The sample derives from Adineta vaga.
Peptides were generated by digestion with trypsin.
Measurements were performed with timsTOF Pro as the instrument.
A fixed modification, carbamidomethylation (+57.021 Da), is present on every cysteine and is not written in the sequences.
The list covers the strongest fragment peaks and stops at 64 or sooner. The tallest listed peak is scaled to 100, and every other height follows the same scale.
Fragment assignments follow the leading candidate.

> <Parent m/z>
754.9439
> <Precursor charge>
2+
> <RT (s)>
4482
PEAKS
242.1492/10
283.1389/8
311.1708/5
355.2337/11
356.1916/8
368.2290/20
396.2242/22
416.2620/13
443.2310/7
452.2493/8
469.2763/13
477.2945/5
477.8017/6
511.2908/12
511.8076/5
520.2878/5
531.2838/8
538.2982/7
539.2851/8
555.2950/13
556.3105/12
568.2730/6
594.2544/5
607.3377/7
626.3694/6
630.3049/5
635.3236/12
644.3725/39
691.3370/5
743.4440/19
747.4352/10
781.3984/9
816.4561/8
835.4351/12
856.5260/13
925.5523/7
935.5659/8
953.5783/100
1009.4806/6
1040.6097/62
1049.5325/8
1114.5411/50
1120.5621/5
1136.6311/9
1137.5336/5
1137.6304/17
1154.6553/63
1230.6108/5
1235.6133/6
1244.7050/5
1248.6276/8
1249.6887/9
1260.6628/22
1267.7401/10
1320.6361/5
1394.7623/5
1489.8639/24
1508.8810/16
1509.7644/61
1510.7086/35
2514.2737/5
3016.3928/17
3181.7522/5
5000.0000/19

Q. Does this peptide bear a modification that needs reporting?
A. No modification to report.

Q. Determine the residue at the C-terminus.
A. Arginine [R].

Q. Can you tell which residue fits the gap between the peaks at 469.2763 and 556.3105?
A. The distance between the peaks is 87.0342, which fits the residue mass of serine (S), 87.0320.

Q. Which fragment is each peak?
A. 953.58: y_8, 1154.66: y_10, 1040.61: y_9, 644.37: y_5, 743.44: y_6, 1137.63: y_10-NH3, 1508.88: precursor, 856.53: y_7, 469.28: b_5, 416.26: y_3, 556.31: b_6, 355.23: b_4, 1267.74: y_11, 242.15: b_3, 1136.63: y_10-H2O, 539.29: b_6-NH3, 452.25: b_5-NH3, 935.57: y_8-H2O, 531.28: y_4, 538.30: b_6-H2O, 626.37: y_5-H2O, 477.29: y_8^2, 511.81: y_9-H2O^2

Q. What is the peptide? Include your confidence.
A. AGIINSPLVLDQLR (very high, 99%)

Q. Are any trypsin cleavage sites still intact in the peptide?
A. There are none.

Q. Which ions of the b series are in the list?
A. b3, b4, b5 and b6.